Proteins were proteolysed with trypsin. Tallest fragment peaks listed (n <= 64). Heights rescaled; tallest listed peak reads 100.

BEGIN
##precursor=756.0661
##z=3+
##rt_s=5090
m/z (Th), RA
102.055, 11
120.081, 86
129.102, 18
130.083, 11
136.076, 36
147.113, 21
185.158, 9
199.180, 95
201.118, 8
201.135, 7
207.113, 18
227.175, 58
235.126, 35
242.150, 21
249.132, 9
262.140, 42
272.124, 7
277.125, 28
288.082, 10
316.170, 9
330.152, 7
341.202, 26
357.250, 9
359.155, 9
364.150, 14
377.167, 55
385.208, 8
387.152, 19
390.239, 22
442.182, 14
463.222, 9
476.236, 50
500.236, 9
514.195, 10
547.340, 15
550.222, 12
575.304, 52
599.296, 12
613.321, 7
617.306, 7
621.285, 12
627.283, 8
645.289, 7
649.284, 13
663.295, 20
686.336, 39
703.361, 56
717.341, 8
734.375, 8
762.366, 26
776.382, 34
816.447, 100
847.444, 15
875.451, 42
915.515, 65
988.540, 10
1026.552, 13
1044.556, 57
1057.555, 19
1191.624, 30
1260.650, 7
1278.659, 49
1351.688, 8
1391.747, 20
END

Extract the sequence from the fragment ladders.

The precursor sits at m/z 756.0661 with charge 3+, so the neutral mass is 2265.176 Da.

y series (read from the C-terminus; start 19.018, water plus a proton):
y1 147.113: +128.095 = K
y2 262.140: +115.027 = D
y3 377.167: +115.027 = D
y4 476.236: +99.069 = V
y5 575.304: +99.068 = V
y6 703.361: +128.057 = Q
y7 816.447: +113.086 = L/I
y8 915.515: +99.068 = V
y9 1044.556: +129.041 = E
y10 1191.624: +147.068 = F
y11 1278.659: +87.035 = S
y12 1391.747: +113.088 = L/I
From the end of the y ladder to the whole peptide (MH+): 874.44 = a gap of unknown composition

b series from the N-terminal end, starting value H+ (1.007):
b2 227.175: +226.168 = possibly L/I + L/I
b3 390.239: +163.064 = Y
b? 776.382: +386.143 = a gap of unknown composition
b? 875.451: +99.069 = V
b? 988.540: +113.089 = L/I
b? 1351.688: +363.148 = a gap of unknown composition

What the steps support is [gap 226.168]Y[gap 386.143]VLSFEVLQVVDDK; they leave the rest open. L stands for leucine or isoleucine, which have the same mass.

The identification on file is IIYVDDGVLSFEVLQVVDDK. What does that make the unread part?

II weighs 226.168, for the gap of 226.168.
VDDG weighs 386.144, for the gap of 386.143.
Peptide mass: 2265.178 Da (calculated).

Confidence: high
Peak assignments: 102.055 [imm. E], 120.081 [imm. F], 129.102 [y1-18], 136.076 [imm. Y], 147.113 [y1], 199.180 [a2], 227.175 [b2], 242.150 [int LQ], 262.140 [y2], 272.124 [int DGV], 288.082 [int DDG], 359.155 [y3-18], 364.150 [int SFE], 377.167 [y3], 385.208 [int DGVL], 387.152 [int VDDG], 390.239 [b3], 463.222 [int SFEV], 476.236 [y4], 575.304 [y5], 686.336 [y6-17], 703.361 [y6], 776.382 [b7], 816.447 [y7], 875.451 [b8], 915.515 [y8], 988.540 [b9], 1026.552 [y9-18], 1044.556 [y9], 1057.555 [b10-18], 1191.624 [y10], 1260.650 [y11-18], 1278.659 [y11], 1351.688 [b12], 1391.747 [y12]